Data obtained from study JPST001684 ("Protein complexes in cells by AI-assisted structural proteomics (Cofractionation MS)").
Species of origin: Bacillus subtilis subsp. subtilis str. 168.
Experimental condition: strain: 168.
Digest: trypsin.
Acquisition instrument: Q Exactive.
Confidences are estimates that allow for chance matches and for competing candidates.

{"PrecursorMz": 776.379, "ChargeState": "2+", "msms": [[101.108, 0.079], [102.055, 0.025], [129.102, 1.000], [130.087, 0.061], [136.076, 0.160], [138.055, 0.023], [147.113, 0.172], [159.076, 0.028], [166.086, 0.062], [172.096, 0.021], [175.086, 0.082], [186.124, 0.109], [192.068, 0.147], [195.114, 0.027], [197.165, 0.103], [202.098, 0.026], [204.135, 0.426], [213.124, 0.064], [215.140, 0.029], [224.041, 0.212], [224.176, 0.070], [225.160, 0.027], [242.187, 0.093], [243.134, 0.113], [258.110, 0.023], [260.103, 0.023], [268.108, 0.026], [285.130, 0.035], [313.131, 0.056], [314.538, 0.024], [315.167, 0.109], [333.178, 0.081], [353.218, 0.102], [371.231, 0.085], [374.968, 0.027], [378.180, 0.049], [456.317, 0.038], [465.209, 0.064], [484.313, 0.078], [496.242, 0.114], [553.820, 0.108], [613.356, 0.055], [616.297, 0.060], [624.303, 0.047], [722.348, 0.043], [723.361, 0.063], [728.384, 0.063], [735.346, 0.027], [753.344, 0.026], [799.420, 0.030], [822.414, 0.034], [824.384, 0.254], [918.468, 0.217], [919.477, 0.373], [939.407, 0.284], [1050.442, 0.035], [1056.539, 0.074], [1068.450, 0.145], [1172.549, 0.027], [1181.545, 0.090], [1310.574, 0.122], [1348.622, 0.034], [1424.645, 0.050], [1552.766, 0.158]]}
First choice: KLELEN[+0.9840]AEQYEGK 0.99
Modified residues: deamidation on N6 | Bond coverage: 11 of 12 | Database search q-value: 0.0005 | Protein: Ferredoxin--NADP reductase 2 (yumC, O05268) | Protein positions: 128-140 | Species: Bacillus subtilis | Precursor neutral mass: 1550.743 Da | Residues the ladder does not order: K1-L2
Fragment assignments:
147.113: y1
204.135: y2
333.178: y3
496.242: y4
624.303: y5
753.344: y6
824.384: y7
939.407: y8
1068.450: y9
1181.545: y10
1310.574: y11
242.187: b2
371.231: b3
484.313: b4
613.356: b5
728.384: b6
799.420: b7
1348.622: b11
129.102: y1-H2O
130.087: y1-NH3
186.124: y2-H2O
315.167: y3-H2O
1050.442: y9-H2O
224.176: b2-H2O
225.160: b2-NH3
353.218: b3-H2O
101.108: a1
456.317: a4
215.140: internal LE-CO
243.134: internal LE
258.110: internal EQ
102.055: imm E
136.076: imm Y